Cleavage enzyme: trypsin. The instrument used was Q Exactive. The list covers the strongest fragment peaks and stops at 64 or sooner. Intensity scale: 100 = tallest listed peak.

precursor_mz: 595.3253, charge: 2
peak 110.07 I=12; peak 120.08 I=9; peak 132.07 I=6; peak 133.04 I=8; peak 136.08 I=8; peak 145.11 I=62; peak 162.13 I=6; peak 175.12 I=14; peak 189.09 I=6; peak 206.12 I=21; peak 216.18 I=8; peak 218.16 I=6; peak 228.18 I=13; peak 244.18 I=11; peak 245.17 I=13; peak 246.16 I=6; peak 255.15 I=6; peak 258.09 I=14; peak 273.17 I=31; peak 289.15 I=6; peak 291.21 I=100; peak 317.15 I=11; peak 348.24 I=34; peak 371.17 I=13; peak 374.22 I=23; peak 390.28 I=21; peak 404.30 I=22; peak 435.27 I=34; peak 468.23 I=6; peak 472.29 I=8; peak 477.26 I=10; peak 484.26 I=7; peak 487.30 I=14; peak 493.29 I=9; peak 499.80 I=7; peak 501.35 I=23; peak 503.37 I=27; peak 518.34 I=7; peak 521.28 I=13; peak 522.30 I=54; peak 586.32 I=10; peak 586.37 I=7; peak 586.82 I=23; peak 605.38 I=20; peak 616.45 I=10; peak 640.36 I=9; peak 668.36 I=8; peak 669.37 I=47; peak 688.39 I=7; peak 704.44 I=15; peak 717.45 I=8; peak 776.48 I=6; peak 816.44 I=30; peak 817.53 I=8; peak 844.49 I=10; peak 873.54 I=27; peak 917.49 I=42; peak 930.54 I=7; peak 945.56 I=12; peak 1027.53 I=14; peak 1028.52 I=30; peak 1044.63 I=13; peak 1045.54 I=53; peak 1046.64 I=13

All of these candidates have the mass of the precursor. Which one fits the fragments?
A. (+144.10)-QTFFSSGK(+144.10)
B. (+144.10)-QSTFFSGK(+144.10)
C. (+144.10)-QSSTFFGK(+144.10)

Answer: A ((+144.10)-QTFFSSGK(+144.10)).

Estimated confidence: secure
Fragment matches:
  120.08 immonium F
  145.11 cleaved tag
  245.17 a1
  273.17 b1
  291.21 y1
  348.24 y2
  374.22 b2
  435.27 y3
  493.29 a3
  521.28 b3
  522.30 y4
  586.32 parent-H2O 2+
  586.82 parent-NH3 2+
  640.36 a4
  668.36 b4
  669.37 y5
  816.44 y6
  917.49 y7